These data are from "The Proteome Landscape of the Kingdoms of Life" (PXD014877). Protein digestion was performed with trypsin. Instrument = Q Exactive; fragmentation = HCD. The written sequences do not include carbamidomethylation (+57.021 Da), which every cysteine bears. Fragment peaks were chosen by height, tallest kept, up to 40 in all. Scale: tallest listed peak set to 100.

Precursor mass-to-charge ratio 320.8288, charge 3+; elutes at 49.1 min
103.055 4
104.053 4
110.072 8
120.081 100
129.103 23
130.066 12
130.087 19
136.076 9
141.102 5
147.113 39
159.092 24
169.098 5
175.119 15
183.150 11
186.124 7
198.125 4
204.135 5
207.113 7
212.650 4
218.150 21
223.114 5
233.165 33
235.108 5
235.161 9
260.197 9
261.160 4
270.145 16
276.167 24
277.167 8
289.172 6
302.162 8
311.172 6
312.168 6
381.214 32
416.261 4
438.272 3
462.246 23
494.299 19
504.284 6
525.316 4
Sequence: FMEHLQR (35%); none of these (65%)
Neutral mass: 959.465 Da
Fragment ions:
immonium M 104.053
immonium H 110.072
immonium F 120.081
y1 175.119
y4^2 277.167
y3 416.261